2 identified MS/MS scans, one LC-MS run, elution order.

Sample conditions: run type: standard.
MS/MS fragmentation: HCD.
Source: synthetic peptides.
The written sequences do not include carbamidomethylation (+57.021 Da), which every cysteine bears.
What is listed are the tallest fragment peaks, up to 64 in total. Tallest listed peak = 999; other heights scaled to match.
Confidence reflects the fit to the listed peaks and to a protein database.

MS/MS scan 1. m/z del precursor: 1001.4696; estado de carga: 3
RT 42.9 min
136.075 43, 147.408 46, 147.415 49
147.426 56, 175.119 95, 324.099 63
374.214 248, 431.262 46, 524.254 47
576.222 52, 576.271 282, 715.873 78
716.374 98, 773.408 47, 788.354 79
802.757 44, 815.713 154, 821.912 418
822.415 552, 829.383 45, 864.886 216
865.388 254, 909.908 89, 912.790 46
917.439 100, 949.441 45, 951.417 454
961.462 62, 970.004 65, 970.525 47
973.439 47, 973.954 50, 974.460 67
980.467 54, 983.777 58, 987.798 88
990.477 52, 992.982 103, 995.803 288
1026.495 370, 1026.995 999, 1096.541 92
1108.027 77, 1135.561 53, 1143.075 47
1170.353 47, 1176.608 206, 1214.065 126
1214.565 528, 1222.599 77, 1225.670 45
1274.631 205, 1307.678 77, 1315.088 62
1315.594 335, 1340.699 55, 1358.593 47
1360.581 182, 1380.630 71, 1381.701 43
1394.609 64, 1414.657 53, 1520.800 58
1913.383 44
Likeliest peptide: SALGTESPRFLDRPDFFDYPDSDQAR [highly likely]
Formula: C132H192N36O45; Monoisotopic mass: 3001.3842 Da; Precursor neutral mass: 3001.387 Da
Explained peaks: immonium Y = 136.08 | y1 = 175.12 | y3 = 374.21 | y5 = 576.27 | b13 2+ = 715.87 | b13 2+ 13C = 716.37 | y7 = 788.35 | b15 2+ = 821.91 | b15 2+ 13C = 822.42 | y14 2+ = 864.89 | y14 2+ 13C = 865.39 | y8 = 951.42 | b18 2+ = 1026.50 | b19 2+ = 1108.03 | b21 2+ = 1214.07 | b12 = 1274.63 | b23 2+ = 1315.09 | y11 = 1360.58

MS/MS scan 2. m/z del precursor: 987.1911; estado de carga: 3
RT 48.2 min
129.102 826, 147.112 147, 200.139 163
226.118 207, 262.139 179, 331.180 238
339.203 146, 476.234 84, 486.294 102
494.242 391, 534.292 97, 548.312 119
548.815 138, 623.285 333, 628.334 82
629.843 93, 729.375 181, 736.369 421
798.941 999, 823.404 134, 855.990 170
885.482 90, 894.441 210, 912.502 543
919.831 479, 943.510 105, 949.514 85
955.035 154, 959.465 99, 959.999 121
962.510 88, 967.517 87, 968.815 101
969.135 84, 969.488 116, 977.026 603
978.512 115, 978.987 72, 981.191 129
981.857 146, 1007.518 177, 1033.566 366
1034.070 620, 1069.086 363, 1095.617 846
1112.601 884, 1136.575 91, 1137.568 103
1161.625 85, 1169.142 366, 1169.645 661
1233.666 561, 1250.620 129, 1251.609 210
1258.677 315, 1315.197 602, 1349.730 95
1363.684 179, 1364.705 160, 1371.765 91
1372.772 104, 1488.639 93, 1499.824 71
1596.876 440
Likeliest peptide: MAKYEISALEGGLPQLYPLRPLQEDK [almost certain]
Formula: C134H215N33O40S; Monoisotopic mass: 2958.5525 Da; Precursor neutral mass: 2958.551 Da
Explained peaks: y1-H2O = 129.10 | y1 = 147.11 | internal-AK = 200.14 | internal-PQ = 226.12 | y2 = 262.14 | b3 = 331.18 | internal-LPQ = 339.20 | b4-H2O = 476.23 | b4 = 494.24 | internal-KYEI = 534.29 | y9 2+ = 548.31 | y9 2+ 13C = 548.82 | b5 = 623.29 | y10 2+ = 629.84 | y6 = 729.38 | b6 = 736.37 | y13 2+ = 798.94 | b7 = 823.40 | y7 = 885.48 | b8 = 894.44 | y16 2+ = 912.50 | y24 3+ = 919.83 | y25 3+ = 943.51 | y17 2+ = 977.03 | parent-H2O 3+ = 981.19 | b9 = 1007.52 | y18 2+ = 1033.57 | y18 2+ 13C = 1034.07 | y19 2+ = 1069.09 | y9 = 1095.62 | y20 2+ = 1112.60 | b10 = 1136.58 | y21 2+ = 1169.14 | y21 2+ 13C = 1169.65 | y22 2+ = 1233.67 | b12 = 1250.62 | y10 = 1258.68 | y23 2+ = 1315.20 | b24 2+ = 1349.73 | b13 = 1363.68 | y11 = 1371.77 | y11 13C = 1372.77 | y12 = 1499.82 | y13 = 1596.88